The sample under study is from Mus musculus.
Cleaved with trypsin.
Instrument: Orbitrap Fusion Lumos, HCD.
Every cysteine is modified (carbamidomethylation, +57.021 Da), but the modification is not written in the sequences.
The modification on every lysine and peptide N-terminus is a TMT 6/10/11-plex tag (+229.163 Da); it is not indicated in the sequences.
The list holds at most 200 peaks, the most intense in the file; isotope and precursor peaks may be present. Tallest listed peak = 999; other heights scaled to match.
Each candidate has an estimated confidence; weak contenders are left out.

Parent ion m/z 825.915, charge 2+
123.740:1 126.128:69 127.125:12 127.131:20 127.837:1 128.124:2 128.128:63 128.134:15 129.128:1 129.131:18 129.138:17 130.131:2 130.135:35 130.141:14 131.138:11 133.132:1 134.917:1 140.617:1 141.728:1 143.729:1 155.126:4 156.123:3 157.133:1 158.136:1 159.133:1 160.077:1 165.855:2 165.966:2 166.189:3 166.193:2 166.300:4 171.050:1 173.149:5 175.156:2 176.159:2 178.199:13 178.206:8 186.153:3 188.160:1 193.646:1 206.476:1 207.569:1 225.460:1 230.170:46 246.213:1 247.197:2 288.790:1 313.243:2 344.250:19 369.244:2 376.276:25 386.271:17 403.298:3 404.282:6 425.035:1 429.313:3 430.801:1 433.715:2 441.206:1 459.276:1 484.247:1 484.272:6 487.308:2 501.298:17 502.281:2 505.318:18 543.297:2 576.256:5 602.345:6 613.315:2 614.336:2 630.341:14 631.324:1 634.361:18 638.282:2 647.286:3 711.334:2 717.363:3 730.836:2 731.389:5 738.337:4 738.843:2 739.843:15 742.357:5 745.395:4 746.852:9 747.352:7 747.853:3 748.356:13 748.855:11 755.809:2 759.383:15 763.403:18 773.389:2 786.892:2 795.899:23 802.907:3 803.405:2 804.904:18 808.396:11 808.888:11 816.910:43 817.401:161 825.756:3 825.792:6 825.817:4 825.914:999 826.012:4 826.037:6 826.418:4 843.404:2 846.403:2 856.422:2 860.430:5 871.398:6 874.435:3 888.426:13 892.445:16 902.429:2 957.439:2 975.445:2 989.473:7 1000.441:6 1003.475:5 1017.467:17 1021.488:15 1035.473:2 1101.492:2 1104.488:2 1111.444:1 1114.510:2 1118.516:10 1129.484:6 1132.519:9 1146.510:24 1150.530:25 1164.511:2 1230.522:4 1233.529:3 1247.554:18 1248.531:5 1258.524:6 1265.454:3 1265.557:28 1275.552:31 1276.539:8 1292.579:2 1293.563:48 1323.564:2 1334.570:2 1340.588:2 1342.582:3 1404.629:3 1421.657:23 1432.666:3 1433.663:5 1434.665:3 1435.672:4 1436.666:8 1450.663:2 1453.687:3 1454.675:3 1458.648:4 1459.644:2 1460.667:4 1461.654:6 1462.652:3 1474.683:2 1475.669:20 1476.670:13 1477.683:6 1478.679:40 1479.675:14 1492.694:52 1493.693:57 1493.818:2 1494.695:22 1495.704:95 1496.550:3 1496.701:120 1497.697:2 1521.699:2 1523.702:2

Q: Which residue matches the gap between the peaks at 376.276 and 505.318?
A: Between the peaks lies a gap of 129.042, matching glutamate (E), for which the residue mass is 129.043.

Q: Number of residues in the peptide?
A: Its length is 9 residues.

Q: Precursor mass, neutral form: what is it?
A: 1649.815 Da, the result of (m/z minus 1.00728) times 2.

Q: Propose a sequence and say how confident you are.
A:
#1 RDEEEEEEK | very high, 99%

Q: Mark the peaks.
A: 126.128 -> tag reporter; 127.125 -> tag reporter; 127.131 -> tag reporter; 128.124 -> tag reporter; 128.128 -> tag reporter; 128.134 -> tag reporter; 129.128 -> tag reporter; 129.131 -> tag reporter; 129.138 -> tag reporter; 130.131 -> tag reporter; 130.135 -> tag reporter; 130.141 -> tag reporter; 131.138 -> tag reporter; 230.170 -> intact tag; 376.276 -> y1; 386.271 -> b1; 484.272 -> b2-NH3; 487.308 -> y2-H2O; 501.298 -> b2; 505.318 -> y2; 602.345 -> a3; 613.315 -> b3-NH3; 630.341 -> b3; 634.361 -> y3; 638.282 -> b8²⁺; 731.389 -> a4; 742.357 -> b4-NH3; 745.395 -> y4-H2O; 759.383 -> b4; 763.403 -> y4; 816.910 -> prec-H2O²⁺; 817.401 -> prec-NH3²⁺; 825.914 -> prec²⁺; 826.418 -> prec²⁺+i; 860.430 -> a5; 871.398 -> b5-NH3; 874.435 -> y5-H2O; 888.426 -> b5; 892.445 -> y5; 989.473 -> a6; 1000.441 -> b6-NH3; 1003.475 -> y6-H2O; 1017.467 -> b6; 1021.488 -> y6; 1118.516 -> a7; 1129.484 -> b7-NH3; 1132.519 -> y7-H2O; 1146.510 -> b7; 1150.530 -> y7; 1247.554 -> y8-H2O; 1248.531 -> y8-NH3; 1258.524 -> b8-NH3; 1265.557 -> y8; 1275.552 -> b8

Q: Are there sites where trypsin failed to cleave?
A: Number missed: 1, directly after R1.

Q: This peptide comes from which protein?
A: Calnexin (Canx, P35564), residues 538 to 546.

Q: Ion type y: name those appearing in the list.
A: y1, y2, y3, y4, y5, y6, y7 and y8.

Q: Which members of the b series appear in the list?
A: b1, b2, b3, b4, b5, b6, b7 and b8.